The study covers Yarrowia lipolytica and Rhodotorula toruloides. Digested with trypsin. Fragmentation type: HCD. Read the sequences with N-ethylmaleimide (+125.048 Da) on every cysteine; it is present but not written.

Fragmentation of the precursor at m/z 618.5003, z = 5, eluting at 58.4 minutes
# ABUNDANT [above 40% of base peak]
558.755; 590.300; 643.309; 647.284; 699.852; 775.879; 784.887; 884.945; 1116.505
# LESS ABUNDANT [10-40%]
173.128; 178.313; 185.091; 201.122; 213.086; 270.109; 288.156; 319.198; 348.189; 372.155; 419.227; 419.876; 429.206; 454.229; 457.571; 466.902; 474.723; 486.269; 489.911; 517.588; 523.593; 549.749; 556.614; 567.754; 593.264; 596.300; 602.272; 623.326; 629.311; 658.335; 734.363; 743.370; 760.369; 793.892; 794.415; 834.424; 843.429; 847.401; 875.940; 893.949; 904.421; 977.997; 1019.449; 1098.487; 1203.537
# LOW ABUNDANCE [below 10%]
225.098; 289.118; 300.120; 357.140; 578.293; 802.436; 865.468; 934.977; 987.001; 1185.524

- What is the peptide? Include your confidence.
  * LRTN(deam)HFGHTGYISTVTVSPDGSLCASGGK - high, 95%

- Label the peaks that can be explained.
  348.189: y4, 419.227: y5, 647.284: y6, 760.369: y7, 847.401: y8, 904.421: y9, 1019.449: y10, 1116.505: y11, 558.755: y11++, 1203.537: y12, 602.272: y12++, 486.269: b4, 623.326: b5, 643.309: b11++, 429.206: b11+++, 699.852: b12++, 466.902: b12+++, 743.370: b13++, 793.892: b14++, 843.429: b15++, 893.949: b16++, 596.300: b16+++, 987.001: b18++, 658.335: b18+++, 1098.487: y11-H2O, 549.749: y11-H2O++, 1185.524: y12-H2O, 593.264: y12-H2O++, 734.363: b13-H2O++, 784.887: b14-H2O++, 834.424: b15-H2O++, 884.945: b16-H2O++, 934.977: b17-NH3++, 977.997: b18-H2O++, 173.128: IS-CO internal, 185.091: SP internal, 201.122: IS internal, 213.086: PD internal, 270.109: PDG internal, 288.156: STV internal, 300.120: SPD internal, 357.140: SPDG internal

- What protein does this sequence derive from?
  RHTO0S09e03620g1_1 (RHTO0S_09e03620g, A0A061BBT9, Rhodotorula toruloides), residues 184 to 212 (other genes whose proteins hold it: 3).